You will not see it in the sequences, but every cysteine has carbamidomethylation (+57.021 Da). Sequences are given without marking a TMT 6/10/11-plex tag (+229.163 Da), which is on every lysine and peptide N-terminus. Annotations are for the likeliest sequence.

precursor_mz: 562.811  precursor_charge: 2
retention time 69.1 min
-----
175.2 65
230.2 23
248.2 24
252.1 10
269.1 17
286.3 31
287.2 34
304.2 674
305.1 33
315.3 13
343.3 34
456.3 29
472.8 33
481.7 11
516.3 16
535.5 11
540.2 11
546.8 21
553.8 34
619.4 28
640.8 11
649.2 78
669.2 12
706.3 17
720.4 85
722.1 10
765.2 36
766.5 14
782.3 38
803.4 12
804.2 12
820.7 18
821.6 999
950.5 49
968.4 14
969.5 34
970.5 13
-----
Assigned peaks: 175.2 = y1, 286.3 = y2-H2O, 287.2 = y2-NH3, 304.2 = y2, 343.3 = b1, 456.3 = b2, 553.8 = p-H2O²⁺, 619.4 = b3, 782.3 = y6, 803.4 = b5-H2O, 821.6 = b5, 950.5 = b6
Peptide matches:
1) ILYSDER: secure, 99%
Modifications: only the fixed ones
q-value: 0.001
Residues whose order the peaks leave open: S4-D5

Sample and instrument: Species: Paratrimastix pyriformis. Protease for the digest: trypsin. The peptide ions were fragmented by CID; the mass spectrometer was Orbitrap Fusion. The fragment scans are low resolution (about ±0.5 m/z).